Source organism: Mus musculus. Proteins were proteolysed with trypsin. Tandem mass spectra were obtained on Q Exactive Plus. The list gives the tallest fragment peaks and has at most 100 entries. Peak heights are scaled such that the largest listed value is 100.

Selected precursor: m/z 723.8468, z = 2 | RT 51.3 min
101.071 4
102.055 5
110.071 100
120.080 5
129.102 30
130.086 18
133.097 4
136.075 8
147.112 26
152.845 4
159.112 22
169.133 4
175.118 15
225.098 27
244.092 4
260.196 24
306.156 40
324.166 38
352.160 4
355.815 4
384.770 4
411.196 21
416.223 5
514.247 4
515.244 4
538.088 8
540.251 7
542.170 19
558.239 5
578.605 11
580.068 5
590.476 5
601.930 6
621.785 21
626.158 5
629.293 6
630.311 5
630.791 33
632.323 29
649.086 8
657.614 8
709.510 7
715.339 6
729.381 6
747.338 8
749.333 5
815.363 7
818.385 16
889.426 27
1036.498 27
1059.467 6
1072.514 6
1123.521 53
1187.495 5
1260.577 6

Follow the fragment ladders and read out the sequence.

Precursor m/z 723.8468 at 2+ works out to 1445.679 Da neutral mass.

The y ions, taken from the C-terminus, build up from water plus a proton (19.018):
y1 147.112: +128.094 = K
y2 260.196: +113.084 = L/I
y? 632.323: +372.127 = a stretch that the mass alone does not identify
y? 747.338: +115.015 = D
y? 818.385: +71.047 = A
y? 889.426: +71.041 = A
y? 1036.498: +147.072 = F
y? 1123.521: +87.023 = S
y? 1260.577: +137.056 = H
From the last y ion to the whole peptide (MH+): 186.11 = a gap, perhaps S + V

b ladder, starting at 1.007 for a proton, read from the N-terminus:
b? 324.166: +323.159 = a stretch that the mass alone does not identify
b? 411.196: +87.030 = S
b? 629.293: +218.097 = a gap, perhaps A + F
b? 815.363: +186.070 = a gap, perhaps W, or A + D, or E + G
b? 1187.495: +372.132 = a stretch that the mass alone does not identify
The gap from the last b ion to the whole peptide (MH+, less water) is 241.18, which corresponds to a gap, perhaps K + L/I

What the steps support is [gap 186.11]HSFAAD[gap 372.132]LK; they leave the rest open. Leu and Ile weigh the same, so both are written L.

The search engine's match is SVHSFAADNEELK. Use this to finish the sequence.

186.11 Da is SV, whose residues add up to 186.100.
372.132 Da is NEE, whose residues add up to 372.128.
Calculated mass 1445.679 Da; observed 1445.679 Da.

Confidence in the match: very strong
What each peak is: 102.055 (imm E), 110.071 (imm H), 120.080 (imm F), 129.102 (y1-H2O), 130.086 (y1-NH3), 147.112 (y1), 159.112 (a2), 225.098 (int. HS), 244.092 (int. NE), 260.196 (y2), 306.156 (b3-H2O), 324.166 (b3), 411.196 (b4), 540.251 (b5-H2O), 621.785 (y11-H2O++), 629.293 (b6), 630.791 (y11++), 632.323 (y5), 715.339 (precursor-NH3++), 747.338 (y6), 815.363 (b8), 818.385 (y7), 889.426 (y8), 1036.498 (y9), 1123.521 (y10), 1187.495 (b11), 1260.577 (y11)